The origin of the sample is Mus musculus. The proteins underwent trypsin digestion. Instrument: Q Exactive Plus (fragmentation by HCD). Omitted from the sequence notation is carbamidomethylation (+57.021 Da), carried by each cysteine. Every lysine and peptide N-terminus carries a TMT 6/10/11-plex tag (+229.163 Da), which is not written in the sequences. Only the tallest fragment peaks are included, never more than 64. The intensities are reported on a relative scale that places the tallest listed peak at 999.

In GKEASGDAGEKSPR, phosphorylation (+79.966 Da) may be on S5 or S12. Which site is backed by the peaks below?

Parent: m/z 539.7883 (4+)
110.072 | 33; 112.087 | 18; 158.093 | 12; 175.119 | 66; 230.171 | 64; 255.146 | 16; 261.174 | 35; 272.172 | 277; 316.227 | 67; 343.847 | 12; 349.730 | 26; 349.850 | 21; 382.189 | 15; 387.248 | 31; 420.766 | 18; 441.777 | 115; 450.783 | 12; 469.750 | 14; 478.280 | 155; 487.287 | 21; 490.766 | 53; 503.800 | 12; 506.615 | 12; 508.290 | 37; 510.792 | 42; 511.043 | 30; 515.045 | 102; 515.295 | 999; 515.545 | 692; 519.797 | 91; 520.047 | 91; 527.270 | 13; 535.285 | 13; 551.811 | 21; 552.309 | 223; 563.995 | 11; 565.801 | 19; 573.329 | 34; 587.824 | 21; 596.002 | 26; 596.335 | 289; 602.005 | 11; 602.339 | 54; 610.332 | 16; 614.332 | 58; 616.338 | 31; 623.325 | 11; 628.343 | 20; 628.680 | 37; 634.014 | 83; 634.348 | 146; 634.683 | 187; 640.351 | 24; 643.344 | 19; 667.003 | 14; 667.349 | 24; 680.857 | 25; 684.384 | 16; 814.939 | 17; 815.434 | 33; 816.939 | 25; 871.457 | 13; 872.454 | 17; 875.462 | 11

S12 is the site: GKEASGDAGEKS[+79.9663]PR. Supporting ion data: b7++ at 552.309, b11+++ at 573.329 and b9++ at 616.338. Fit: S12, not S5.

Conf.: 0.99
Fragment assignments: 112.087 = R-NH3 immonium; 158.093 = y1-NH3; 175.119 = y1; 230.171 = tag ion; 255.146 = y2-NH3; 272.172 = y2; 349.730 = y4-H3PO4++; 387.248 = b3++; 478.280 = y7-H3PO4++; 515.295 = prec-H3PO4++++; 515.545 = prec-H3PO4++++ 13C; 527.270 = y7++; 535.285 = prec-H2O++++; 552.309 = b7++; 573.329 = b11+++; 587.824 = b8++; 616.338 = b9++; 643.344 = y11-H3PO4++; 680.857 = b10++